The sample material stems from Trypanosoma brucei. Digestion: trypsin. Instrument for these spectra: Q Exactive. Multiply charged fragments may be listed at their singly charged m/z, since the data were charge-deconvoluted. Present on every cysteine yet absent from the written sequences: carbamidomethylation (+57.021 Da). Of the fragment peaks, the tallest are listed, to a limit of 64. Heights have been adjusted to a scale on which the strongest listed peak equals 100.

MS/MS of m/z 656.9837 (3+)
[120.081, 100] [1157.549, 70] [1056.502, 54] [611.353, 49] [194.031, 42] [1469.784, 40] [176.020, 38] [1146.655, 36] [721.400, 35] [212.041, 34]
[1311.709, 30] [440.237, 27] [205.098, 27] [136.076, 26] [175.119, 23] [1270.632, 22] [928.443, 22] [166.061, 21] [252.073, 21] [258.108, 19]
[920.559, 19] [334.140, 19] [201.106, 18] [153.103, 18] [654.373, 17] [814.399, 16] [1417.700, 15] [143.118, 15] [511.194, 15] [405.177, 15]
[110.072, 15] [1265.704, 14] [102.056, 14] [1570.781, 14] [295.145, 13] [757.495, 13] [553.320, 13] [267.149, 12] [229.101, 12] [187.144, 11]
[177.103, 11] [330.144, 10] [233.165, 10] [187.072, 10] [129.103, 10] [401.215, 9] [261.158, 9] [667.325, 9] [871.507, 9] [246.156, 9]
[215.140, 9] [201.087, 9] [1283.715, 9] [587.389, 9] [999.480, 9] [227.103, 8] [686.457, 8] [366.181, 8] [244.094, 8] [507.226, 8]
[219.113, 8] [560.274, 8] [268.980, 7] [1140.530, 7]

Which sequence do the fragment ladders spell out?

With m/z 656.9837 and charge 3+, the precursor has a neutral mass of 1967.929 Da.

y ions: C-terminus first, starting mass water plus a proton (19.018):
y1 175.119: +156.101 = R
y2 246.156: +71.037 = A
y4 440.237: +194.081 = possibly G + H
y5 553.320: +113.083 = L/I
y6 654.373: +101.053 = T
y7 814.399: +160.026 = C(+57.02)
y8 928.443: +114.044 = N
y9 999.480: +71.037 = A
y10 1056.502: +57.022 = G
y11 1157.549: +101.047 = T
y12 1270.632: +113.083 = L/I
y13 1417.700: +147.068 = F
Delta (MH+ - last y): 551.24 = a stretch of undetermined residues

Here is the b series, read from the N-terminus and starting from a proton (1.007):
b2 205.098: +204.091 = possibly F + G
b3 334.140: +129.042 = E
b4 405.177: +71.037 = A

Across the two ladders, b 405.177 to the complement of y 1417.700: 147.07 = F

Combined: (204.091 Da)EAFFLTGANCTL(194.081 Da)AR. These steps give only the mass of each gap. L is written for L/I.

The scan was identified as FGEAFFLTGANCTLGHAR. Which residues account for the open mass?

- FG: calculated 204.090, observed 204.091
- GH: calculated 194.080, observed 194.081
Total: 1967.931 Da calculated, 1967.929 Da from the precursor.

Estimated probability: 99%
Marked peaks: imm E = 102.056 | imm H = 110.072 | imm F = 120.081 | y1 = 175.119 | a2 = 177.103 | b2 = 205.098 | y2 = 246.156 | internal-GEA = 258.108 | b3 = 334.140 | internal-AFF = 366.181 | b4 = 405.177 | y4 = 440.237 | y5 = 553.320 | y6 = 654.373 | y7 = 814.399 | y8 = 928.443 | y9 = 999.480 | y10 = 1056.502 | y11-NH3 = 1140.530 | y11 = 1157.549 | y12 = 1270.632 | y13 = 1417.700